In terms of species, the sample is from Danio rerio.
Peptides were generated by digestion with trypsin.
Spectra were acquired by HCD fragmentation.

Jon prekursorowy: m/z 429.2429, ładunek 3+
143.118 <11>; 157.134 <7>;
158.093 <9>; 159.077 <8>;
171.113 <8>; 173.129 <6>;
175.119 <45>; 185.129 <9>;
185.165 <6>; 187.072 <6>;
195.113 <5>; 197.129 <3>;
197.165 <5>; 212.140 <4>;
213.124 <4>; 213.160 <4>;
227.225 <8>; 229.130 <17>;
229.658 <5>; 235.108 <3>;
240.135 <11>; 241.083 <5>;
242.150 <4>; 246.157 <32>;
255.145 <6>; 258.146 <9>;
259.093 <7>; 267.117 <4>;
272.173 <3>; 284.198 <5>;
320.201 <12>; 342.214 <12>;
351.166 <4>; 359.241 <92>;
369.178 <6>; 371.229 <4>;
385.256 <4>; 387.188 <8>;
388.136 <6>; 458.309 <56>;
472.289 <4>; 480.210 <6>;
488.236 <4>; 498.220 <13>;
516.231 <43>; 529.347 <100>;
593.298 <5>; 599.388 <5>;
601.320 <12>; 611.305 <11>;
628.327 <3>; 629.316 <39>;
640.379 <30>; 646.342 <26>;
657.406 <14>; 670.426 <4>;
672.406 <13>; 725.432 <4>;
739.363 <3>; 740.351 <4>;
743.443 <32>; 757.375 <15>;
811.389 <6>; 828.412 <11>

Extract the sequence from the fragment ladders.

The 3+ precursor ion, m/z 429.2429, has neutral mass 1284.707 Da.

y ladder (C-terminus first), start = water + proton (19.018):
y1 175.119: +156.101 = R
y2 246.157: +71.038 = A
y3 359.241: +113.084 = L/I
y4 458.309: +99.068 = V
y5 529.347: +71.038 = A
y6 657.406: +128.059 = Q
Between the last y ion and the whole peptide (MH+): 628.31 = unidentified residues

In the b series, reading runs from the N-terminus and begins at a proton (1.007):
b2 258.146: +257.139 = tentatively E + K, or R + T, order unknown
b3 387.188: +129.042 = E
b4 516.231: +129.043 = E
b5 629.316: +113.085 = L/I
b6 757.375: +128.059 = Q
b7 828.412: +71.037 = A

Combined: <gap 257.139>EELQAVLAR. These steps give only the mass of each gap. Read L as L or I.

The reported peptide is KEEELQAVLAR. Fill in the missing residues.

KE weighs 257.138, for the gap of 257.139.
Peptide mass: 1284.704 Da (calculated).

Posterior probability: 0.99
Annotated peaks: int AV-28 = 143.118, int LA-28 = 157.134, y1-17 = 158.093, int AV = 171.113, y1 = 175.119, int LA = 185.129, int VL-28 = 185.165, int VL = 213.160, y2-17 = 229.130, y4^2+ = 229.658, b2-18 = 240.135, int EE-18 = 241.083, int LQ = 242.150, y2 = 246.157, b2 = 258.146, int EE = 259.093, int AVL = 284.198, y3-17 = 342.214, y3 = 359.241, b3-18 = 369.178, b3 = 387.188, int EEE = 388.136, y4 = 458.309, a4 = 488.236, b4-18 = 498.220, b4 = 516.231, y5 = 529.347, a5 = 601.320, b5-18 = 611.305, b5 = 629.316, y6-17 = 640.379, y6 = 657.406, b6-18 = 739.363, b6-17 = 740.351, b6 = 757.375, b7-17 = 811.389, b7 = 828.412